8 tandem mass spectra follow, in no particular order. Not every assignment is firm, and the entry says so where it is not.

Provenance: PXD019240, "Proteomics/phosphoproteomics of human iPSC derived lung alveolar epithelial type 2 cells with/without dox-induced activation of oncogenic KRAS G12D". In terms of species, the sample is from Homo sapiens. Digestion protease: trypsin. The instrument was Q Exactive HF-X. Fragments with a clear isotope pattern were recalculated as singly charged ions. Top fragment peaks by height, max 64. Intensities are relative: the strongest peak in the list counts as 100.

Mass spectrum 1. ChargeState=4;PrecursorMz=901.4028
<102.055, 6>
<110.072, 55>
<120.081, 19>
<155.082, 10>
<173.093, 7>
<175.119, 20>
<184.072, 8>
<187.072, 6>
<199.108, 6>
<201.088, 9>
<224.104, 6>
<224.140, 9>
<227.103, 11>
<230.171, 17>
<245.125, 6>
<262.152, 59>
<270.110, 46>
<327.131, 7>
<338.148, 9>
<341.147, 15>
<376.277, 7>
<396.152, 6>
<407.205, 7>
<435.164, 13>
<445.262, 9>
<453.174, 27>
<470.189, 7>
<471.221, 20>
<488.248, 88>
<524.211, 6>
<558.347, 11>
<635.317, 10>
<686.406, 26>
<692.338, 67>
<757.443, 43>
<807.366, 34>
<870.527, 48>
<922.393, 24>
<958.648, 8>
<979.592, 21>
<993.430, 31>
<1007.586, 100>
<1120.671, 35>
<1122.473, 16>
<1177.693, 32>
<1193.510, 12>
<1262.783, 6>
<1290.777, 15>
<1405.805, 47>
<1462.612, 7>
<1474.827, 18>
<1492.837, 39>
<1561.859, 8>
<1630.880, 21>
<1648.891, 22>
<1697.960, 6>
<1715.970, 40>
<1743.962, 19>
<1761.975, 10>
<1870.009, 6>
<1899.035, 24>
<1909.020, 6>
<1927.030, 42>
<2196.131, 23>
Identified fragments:
ion	m/z
y1 +R	175.119
y2 +S	262.152
y4 +PE	488.248
y5 +F	635.317
y6 +G	692.338
y7 +D	807.366
y8 +D	922.393
y9 +A	993.430
y10 +E	1122.473
y11 +A	1193.510
y14 +PGD	1462.612
b2 +(tmt)-SQ	445.262
b3 +L	558.347
b4 +Q	686.406
b5 +A	757.443
b6 +L	870.527
b7 +H	1007.586
b8 +I	1120.671
b9 +G	1177.693
b10 +L	1290.777
b11 +D	1405.805
b12 +S	1492.837
y2-NH3	245.125
y4-NH3	471.221
b12-H2O	1474.827
b13-H2O	1561.859
b14-H3PO4	1648.891
b15-H3PO4	1761.975
a7	979.592
a10	1262.783
int GP	155.082
int AE-CO	173.093
int DA	187.072
int PE-CO	199.108
int AE	201.088
int PE	227.103
int PGD	270.110
int GPGD	327.131
int PGDA	341.147
int PGDAE	470.189
Imm-E	102.055
Imm-H	110.072
Imm-F	120.081
tag ion	230.171
Ranking:
* (tmt)-SQLQALHIGLDSSS(ph)IGS(ph)GPGDAEADDGFPESR | weak, 55%
* (tmt)-SQLQALHIGLDSS(ph)SIGS(ph)GPGDAEADDGFPESR | very weak, 30%
* (tmt)-SQLQALHIGLDS(ph)SSIGS(ph)GPGDAEADDGFPESR | very weak, 10%
Same sequence; the site is what is uncertain.
Neutral mass: 3601.582 Da

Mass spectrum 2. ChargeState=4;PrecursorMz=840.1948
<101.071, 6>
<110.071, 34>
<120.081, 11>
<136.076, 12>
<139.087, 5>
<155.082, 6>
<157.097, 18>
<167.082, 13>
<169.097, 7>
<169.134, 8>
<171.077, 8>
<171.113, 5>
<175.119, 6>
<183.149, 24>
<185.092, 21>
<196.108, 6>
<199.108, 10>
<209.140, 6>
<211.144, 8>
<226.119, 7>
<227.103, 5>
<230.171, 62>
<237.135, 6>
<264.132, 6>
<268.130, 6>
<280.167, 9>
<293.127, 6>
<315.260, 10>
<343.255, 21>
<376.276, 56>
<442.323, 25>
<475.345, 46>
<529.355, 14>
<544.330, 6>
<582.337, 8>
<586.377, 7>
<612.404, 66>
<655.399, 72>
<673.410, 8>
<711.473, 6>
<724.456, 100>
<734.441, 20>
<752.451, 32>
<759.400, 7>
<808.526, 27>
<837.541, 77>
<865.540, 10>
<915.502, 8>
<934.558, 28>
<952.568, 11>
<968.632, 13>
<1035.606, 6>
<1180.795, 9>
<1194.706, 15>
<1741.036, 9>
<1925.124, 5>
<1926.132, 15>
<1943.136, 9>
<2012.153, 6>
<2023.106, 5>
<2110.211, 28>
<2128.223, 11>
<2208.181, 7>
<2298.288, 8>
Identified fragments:
ion	m/z
y1 +K(tmt)	376.276
y2 +V	475.345
y3 +H	612.404
y4 +V	711.473
y5 +P	808.526
y9	1194.706
y16	2023.106
b1 +(tmt)-I	343.255
b2 +V	442.323
b3 +S	529.355
b4 +G	586.377
y14-H3PO4	1741.036
y16-H3PO4	1925.124
y17-H3PO4	2012.153
b5-H3PO4	655.399
b6-H3PO4	752.451
b7-H3PO4	865.540
b8-H3PO4	952.568
a1	315.260
int PS-CO	157.097
int PS-H2O	167.082
int TP-CO	171.113
int PI-CO	183.149
int PS	185.092
int TP	199.108
int VH-CO	209.140
int PI	211.144
int VH	237.135
Imm-H	110.071
tag ion	230.171
Ranking:
* (tmt)-IVSGS(ph)PISTPSPSPLPRT(ph)PTSTPVHVK(tmt) | very weak, 15%
* (tmt)-IVSGS(ph)PISTPS(ph)PSPLPRTPTSTPVHVK(tmt) | very weak, 15%
* (tmt)-IVSGSPIST(ph)PSPSPLPRT(ph)PTSTPVHVK(tmt) | very weak, 10%
* (tmt)-IVSGSPIS(ph)TPSPSPLPRT(ph)PTSTPVHVK(tmt) | very weak, 10%
* something unlisted | weak, 50%
Same sequence; the site is what is uncertain.
Neutral mass: 3356.750 Da

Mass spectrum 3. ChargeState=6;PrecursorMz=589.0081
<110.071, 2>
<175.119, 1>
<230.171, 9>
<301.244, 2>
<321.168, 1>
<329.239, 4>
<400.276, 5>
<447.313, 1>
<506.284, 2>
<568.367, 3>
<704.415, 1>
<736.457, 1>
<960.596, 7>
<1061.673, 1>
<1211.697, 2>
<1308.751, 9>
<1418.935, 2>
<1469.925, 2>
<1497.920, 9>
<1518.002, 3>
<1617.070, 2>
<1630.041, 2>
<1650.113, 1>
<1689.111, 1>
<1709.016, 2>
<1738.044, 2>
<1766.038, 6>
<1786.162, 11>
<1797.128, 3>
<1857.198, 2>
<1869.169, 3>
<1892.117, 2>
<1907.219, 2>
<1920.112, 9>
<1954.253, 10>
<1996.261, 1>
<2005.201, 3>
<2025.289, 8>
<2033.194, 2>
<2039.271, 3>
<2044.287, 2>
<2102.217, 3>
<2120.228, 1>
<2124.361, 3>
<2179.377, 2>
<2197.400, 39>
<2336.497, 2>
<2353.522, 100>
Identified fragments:
ion	m/z
y1 +R	175.119
y4 +PPH	506.284
y6 +PK(tmt)	960.596
y9 +GGH	1211.697
y10 +P	1308.751
b9	1497.920
b12 +PGG	1709.016
b13 +G	1766.038
b15 +PG	1920.112
b16 +L	2033.194
b17 +S	2120.228
b17-H2O	2102.217
a9	1469.925
a13	1738.044
a15	1892.117
a16	2005.201
Imm-H	110.071
tag ion	230.171
Ranking:
* (tmt)-GGK(tmt)MPGGPK(tmt)PGGGPGLSTPGGHPK(tmt)PPHR | strong, 90%
Neutral mass: 3528.005 Da

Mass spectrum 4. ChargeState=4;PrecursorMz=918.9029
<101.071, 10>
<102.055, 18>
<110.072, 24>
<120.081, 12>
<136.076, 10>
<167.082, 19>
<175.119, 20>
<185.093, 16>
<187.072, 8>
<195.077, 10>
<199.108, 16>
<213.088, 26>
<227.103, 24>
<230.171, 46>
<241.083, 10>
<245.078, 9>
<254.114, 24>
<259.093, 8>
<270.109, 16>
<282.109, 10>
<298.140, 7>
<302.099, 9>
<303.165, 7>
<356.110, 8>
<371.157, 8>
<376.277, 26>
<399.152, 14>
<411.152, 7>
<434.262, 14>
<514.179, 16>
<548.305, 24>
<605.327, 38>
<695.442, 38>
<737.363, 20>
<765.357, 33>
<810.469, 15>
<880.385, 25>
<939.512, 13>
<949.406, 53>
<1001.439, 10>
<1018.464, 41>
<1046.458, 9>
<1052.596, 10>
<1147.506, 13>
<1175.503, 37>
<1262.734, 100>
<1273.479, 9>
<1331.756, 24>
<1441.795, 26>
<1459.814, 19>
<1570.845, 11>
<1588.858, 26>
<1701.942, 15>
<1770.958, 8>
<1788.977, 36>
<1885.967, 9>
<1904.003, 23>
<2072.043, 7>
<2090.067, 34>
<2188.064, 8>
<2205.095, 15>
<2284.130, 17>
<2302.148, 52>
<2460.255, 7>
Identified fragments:
ion	m/z
y1 +R	175.119
y3 +K(tmt)Y	695.442
y4 +D	810.469
y5 +E	939.512
y6 +L	1052.596
y8 +PL	1262.734
b2 +(tmt)-GF	434.262
b3 +N	548.305
b4 +G	605.327
b5 +C(cam)	765.357
b6 +D	880.385
b9 +S(ph)PE	1273.479
y9-H3PO4	1331.756
y10-H3PO4	1459.814
y11-H3PO4	1588.858
y12-H3PO4	1701.942
y13-H3PO4	1788.977
y14-H3PO4	1904.003
y16-H3PO4	2090.067
y17-H3PO4	2205.095
y18-H3PO4	2302.148
b7-H3PO4	949.406
b8-H3PO4	1046.458
b9-H3PO4	1175.503
a5	737.363
int PD-CO	185.093
int GE	187.072
int PE-CO	199.108
int PD	213.088
int PE	227.103
int ED	245.078
int PDG	270.109
int DGE	302.099
int EPDG	399.152
int PDGED	514.179
Imm-Q	101.071
Imm-E	102.055
Imm-F	120.081
Imm-Y	136.076
tag ion	230.171
Ranking:
* (tmt)-GFNGC(cam)DS(ph)PEPDGEDSLEQS(ph)PLLEDK(tmt)YR | very strong, 99%
Neutral mass: 3671.582 Da

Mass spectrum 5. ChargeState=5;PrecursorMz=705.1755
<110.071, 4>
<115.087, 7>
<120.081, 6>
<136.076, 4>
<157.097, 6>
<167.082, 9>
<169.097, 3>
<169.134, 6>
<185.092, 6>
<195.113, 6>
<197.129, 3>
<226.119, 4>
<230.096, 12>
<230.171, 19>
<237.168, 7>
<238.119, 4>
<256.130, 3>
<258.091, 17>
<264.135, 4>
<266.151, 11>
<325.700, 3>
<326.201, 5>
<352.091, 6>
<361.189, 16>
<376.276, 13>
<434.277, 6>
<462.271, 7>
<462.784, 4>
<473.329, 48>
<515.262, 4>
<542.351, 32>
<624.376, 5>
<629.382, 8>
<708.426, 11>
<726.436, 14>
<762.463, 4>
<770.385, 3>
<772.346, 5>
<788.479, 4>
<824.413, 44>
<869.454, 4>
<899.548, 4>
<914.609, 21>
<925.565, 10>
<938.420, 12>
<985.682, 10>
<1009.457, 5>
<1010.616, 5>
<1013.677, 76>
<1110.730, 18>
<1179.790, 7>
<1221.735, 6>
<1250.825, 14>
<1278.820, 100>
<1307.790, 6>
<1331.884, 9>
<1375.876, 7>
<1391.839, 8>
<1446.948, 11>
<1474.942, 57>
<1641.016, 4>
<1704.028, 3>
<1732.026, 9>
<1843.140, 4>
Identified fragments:
ion	m/z
y1 +K(tmt)	376.276
y2 +P	473.329
y2++	237.168
y5 +PSS(ph)	824.413
b4	914.609
b5 +V	1013.677
b6 +P	1110.730
b8 +PA	1278.820
b9 +P	1375.876
b10 +V	1474.942
b12 +PC(cam)	1732.026
y3-H3PO4	542.351
y4-H3PO4	629.382
y5-H3PO4	726.436
a5	985.682
a8	1250.825
a10	1446.948
a12	1704.028
int PS-CO	157.097
int PS-H2O	167.082
int PA	169.097
int VP-CO	169.134
int PS	185.092
int PP	195.113
int VP	197.129
int PC(cam)-CO	230.096
int PSA-H2O	238.119
int PSA	256.130
int PC(cam)	258.091
int PPA	266.151
int PSS(ph)	352.091
int PPAPV	462.271
tag ion	230.171
Ranking:
* (tmt)-VEVK(tmt)VPPAPVPC(cam)PPPS(ph)PGPSAVPSS(ph)PK(tmt) | moderate, 65%
* (tmt)-VEVK(tmt)VPPAPVPC(cam)PPPSPGPS(ph)AVPSS(ph)PK(tmt) | very weak, 20%
Same sequence; the site is what is uncertain.
Neutral mass: 3520.841 Da

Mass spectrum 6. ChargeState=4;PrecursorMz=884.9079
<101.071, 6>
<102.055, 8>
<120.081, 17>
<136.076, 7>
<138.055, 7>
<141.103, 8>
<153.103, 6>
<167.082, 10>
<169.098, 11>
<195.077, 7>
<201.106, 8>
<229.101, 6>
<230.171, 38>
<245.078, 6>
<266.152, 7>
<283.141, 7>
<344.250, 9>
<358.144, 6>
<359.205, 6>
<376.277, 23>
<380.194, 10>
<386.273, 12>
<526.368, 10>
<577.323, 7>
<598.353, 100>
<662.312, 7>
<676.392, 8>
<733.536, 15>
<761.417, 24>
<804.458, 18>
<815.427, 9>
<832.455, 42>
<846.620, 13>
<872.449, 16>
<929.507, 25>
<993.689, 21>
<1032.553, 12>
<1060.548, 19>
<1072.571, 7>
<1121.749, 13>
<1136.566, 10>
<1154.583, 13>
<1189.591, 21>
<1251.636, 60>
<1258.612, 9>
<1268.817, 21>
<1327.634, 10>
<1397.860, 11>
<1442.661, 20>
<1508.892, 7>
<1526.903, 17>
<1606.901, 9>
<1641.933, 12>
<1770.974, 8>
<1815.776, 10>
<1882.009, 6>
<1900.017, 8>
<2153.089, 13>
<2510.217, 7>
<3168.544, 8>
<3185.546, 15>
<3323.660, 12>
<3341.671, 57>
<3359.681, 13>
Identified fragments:
ion	m/z
y3 +SPR	359.205
y6 +SSE	662.312
y8 +PL	872.449
y11 +PAN	1154.583
y12 +P	1251.636
b3 +(tmt)-M(ox)LS	577.323
b4 +V	676.392
b5 +Q	804.458
b8 +C(cam)AT	1136.566
b8-CH4SO	1072.571
Imm-Q	101.071
Imm-E	102.055
tag ion	230.171
Ranking:
* (tmt)-M(ox)LSVQC(cam)ATPS(ph)PPTSPAS(ph)PAPPANPLSSESPR | very weak, 30%
* (tmt)-M(ox)LSVQC(cam)ATPS(ph)PPTS(ph)PASPAPPANPLSSESPR | very weak, 25%
* (tmt)-M(ox)LSVQC(cam)ATPSPPTS(ph)PAS(ph)PAPPANPLSSESPR | very weak, 15%
* something unlisted | very weak, 30%
Same sequence; the site is what is uncertain.
Neutral mass: 3535.602 Da

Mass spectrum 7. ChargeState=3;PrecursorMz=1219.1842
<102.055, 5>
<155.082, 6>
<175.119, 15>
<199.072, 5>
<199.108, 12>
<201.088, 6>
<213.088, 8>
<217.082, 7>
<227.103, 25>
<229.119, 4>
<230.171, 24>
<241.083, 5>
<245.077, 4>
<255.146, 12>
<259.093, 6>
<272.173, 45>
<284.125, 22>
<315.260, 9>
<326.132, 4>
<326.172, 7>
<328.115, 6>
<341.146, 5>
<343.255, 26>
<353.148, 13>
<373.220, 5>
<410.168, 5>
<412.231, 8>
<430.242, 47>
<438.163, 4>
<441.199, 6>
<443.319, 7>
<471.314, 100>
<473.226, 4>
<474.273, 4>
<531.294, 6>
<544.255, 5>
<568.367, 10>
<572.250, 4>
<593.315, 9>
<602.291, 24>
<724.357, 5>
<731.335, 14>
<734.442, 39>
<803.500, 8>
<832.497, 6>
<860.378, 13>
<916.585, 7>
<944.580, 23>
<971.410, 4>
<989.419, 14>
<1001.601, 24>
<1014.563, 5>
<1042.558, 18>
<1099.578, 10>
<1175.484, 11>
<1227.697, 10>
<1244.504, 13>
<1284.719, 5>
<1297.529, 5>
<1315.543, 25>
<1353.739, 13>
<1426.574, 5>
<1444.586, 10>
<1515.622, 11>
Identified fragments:
ion	m/z
y1 +R	175.119
y2 +P	272.173
y3 +T	373.220
y4 +G	430.242
y6 +GD	602.291
y7 +E	731.335
y8 +E	860.378
y9 +E	989.419
y11 +GE	1175.484
b1 +(tmt)-L	343.255
b2 +Q	471.314
b3 +P	568.367
b7	1042.558
b8 +G	1099.578
y2-NH3	255.146
y4-H2O	412.231
y9-H2O	971.410
y12-H3PO4	1244.504
y13-H3PO4	1315.543
y14-H3PO4	1444.586
y15-H3PO4	1515.622
b5-H3PO4	734.442
b7-H3PO4	944.580
b8-H3PO4	1001.601
b10-H3PO4	1227.697
b11-H3PO4	1284.719
a1	315.260
a2	443.319
a7	1014.563
int GP	155.082
int ES-H2O	199.072
int TP	199.108
int EA	201.088
int ES	217.082
int PE	227.103
int VE	229.119
int EE-H2O	241.083
int EE	259.093
int GPE	284.125
int GPEG	341.146
int PPS(ph)PL	572.250
Imm-E	102.055
tag ion	230.171
Ranking:
* (tmt)-LQPPS(ph)PLGPEGSVEESEAEAS(ph)GEEEEGDGTPR | very strong, 99%
Neutral mass: 3654.531 Da

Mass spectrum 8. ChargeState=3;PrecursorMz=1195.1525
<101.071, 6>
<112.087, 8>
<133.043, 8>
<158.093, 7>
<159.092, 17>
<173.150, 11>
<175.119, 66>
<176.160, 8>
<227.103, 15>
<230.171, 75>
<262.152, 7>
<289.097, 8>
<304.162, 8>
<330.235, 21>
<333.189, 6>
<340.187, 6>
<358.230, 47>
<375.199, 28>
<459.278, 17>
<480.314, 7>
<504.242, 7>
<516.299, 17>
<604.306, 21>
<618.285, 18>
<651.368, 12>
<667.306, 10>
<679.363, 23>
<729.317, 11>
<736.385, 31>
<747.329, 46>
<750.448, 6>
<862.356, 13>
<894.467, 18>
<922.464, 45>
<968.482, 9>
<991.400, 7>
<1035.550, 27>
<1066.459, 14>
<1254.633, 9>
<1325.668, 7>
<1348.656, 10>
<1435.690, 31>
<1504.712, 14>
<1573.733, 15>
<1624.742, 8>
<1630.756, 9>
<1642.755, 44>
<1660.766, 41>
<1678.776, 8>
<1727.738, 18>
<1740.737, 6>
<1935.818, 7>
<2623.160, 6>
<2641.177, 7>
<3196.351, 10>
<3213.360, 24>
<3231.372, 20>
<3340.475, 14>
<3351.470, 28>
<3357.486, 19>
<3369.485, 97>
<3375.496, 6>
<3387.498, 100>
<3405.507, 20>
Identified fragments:
ion	m/z
y1 +R	175.119
y2 +E	304.162
y3 +A	375.199
y4 +E	504.242
y5 +N	618.285
y6 +E	747.329
y7 +D	862.356
y8 +E	991.400
y9 +K(tmt)	1348.656
y10 +S	1435.690
b1 +(tmt)-Q	358.230
b2 +T	459.278
b3 +G	516.299
b4 +Y	679.363
b5 +G	736.385
b6 +W	922.464
b7 +I	1035.550
b12	1727.738
y1-NH3	158.093
y6-H2O	729.317
y11-H3PO4	1504.712
a1	330.235
a4	651.368
a6	894.467
int C(cam)Q	289.097
Imm-Q	101.071
Imm-R-NH3	112.087
Imm-C(cam)	133.043
Imm-W	159.092
tag ion	230.171
Ranking:
* (tmt)-QTGYGWIC(cam)QEC(cam)DSS(ph)S(ph)SK(tmt)EDENEAER | moderate, 65%
* (tmt)-QTGYGWIC(cam)QEC(cam)DS(ph)SS(ph)SK(tmt)EDENEAER | very weak, 25%
Same sequence; the site is what is uncertain.
Neutral mass: 3582.436 Da